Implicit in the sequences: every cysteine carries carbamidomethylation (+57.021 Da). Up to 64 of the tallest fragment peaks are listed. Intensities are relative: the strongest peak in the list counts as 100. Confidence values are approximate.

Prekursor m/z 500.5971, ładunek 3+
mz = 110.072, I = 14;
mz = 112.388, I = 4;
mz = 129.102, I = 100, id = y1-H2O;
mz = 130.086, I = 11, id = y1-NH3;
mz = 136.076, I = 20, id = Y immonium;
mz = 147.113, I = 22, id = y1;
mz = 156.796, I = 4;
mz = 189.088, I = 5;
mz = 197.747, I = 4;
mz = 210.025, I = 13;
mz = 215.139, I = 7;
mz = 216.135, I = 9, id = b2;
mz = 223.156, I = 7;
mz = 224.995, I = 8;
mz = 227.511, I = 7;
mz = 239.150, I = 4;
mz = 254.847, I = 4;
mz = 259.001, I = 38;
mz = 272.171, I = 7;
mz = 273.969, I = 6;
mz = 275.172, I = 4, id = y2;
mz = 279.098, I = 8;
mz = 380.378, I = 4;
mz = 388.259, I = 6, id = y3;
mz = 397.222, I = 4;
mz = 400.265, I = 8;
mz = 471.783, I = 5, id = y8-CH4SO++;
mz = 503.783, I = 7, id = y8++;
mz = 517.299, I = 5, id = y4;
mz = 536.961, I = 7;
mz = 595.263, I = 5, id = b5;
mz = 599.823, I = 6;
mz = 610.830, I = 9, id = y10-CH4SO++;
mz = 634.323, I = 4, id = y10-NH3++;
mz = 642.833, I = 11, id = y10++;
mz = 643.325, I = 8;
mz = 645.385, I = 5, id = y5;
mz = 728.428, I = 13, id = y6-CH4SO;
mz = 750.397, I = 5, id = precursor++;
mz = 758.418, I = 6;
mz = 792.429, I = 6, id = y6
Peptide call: SKYDTIM(+15.99)KEIQK
P(correct): 99%
PTMs: oxidation on M7; Backbone bonds with an ion: 9 of 11; Observed mass: 1498.769 Da

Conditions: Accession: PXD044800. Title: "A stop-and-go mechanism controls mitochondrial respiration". Sample species: Saccharomyces cerevisiae. Conditions of this sample: material: mitochondria. Peptides were produced with trypsin as the protease. Instrument | Orbitrap Exploris 480.